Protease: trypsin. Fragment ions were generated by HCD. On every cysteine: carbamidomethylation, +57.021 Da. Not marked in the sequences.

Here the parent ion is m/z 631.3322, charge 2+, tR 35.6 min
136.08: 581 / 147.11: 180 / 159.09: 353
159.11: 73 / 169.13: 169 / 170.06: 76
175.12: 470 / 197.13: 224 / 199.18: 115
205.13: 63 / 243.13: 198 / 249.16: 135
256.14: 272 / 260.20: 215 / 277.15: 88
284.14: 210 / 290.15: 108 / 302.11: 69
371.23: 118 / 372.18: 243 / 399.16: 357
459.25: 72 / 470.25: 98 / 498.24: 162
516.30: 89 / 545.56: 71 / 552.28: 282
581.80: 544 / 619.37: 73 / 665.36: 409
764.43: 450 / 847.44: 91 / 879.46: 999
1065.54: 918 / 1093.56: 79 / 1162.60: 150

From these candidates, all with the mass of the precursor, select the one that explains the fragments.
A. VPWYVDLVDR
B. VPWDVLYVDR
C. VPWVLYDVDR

Option B: VPWDVLYVDR. Series b and y, matched ions: 7 for A, 11 for B and 7 for C.

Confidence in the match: near certain
Peak annotations:
* 879.46 = y7
* 1065.54 = y8
* 136.08 = Y immonium
* 581.80 = y9^2
* 175.12 = y1
* 764.43 = y6
* 665.36 = y5
* 159.09 = W immonium
* 552.28 = y4
* 256.14 = int(PW-28)
* 197.13 = b2
* 284.14 = int(PW)
* 169.13 = a2
* 498.24 = b4
* 1162.60 = y9
* 290.15 = y2
* 470.25 = a4
* 302.11 = int(WD)